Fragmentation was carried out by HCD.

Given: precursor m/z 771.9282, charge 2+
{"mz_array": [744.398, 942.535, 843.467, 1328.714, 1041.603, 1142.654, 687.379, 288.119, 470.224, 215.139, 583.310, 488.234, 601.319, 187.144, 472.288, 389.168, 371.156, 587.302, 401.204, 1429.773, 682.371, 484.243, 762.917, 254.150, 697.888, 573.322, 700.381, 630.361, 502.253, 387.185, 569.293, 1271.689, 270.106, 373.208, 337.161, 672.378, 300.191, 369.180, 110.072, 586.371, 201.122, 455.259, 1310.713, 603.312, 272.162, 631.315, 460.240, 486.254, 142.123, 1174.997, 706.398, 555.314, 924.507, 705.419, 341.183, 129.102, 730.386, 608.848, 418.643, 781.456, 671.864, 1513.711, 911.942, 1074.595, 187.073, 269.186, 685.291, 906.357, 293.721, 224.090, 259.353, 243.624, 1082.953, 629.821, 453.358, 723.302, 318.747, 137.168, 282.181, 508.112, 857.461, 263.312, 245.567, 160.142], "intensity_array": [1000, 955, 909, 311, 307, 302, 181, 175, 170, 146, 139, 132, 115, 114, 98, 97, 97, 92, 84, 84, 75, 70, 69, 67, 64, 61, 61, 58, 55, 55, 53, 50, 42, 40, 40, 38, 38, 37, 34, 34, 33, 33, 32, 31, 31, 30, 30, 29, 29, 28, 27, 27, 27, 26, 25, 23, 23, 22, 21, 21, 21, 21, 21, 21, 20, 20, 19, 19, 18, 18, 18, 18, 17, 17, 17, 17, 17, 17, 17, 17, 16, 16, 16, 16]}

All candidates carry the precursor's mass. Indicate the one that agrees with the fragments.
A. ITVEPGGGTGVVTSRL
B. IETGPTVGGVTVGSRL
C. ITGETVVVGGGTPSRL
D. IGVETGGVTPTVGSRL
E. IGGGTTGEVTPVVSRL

Option C: ITGETVVVGGGTPSRL.

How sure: 0.99
Matched peaks: 187.073 (internal-GE), 187.144 (a2), 201.122 (internal-TV), 215.139 (b2), 254.150 (b3-H2O), 270.106 (internal-TGE-H2O), 272.162 (b3), 282.181 (internal-TVV-H2O), 288.119 (internal-TGE), 300.191 (internal-TVV), 373.208 (a4), 387.185 (internal-GETV), 389.168 (internal-TGET), 401.204 (b4), 455.259 (y4-NH3), 472.288 (y4), 484.243 (b5-H2O), 502.253 (b5), 573.322 (a6), 583.310 (b6-H2O), 601.319 (b6), 630.361 (y6), 682.371 (b7-H2O), 687.379 (y7), 700.381 (b7), 744.398 (y8), 762.917 (p-H2O^2+), 843.467 (y9), 942.535 (y10), 1041.603 (y11), 1142.654 (y12), 1271.689 (y13), 1310.713 (y14-H2O), 1328.714 (y14), 1429.773 (y15)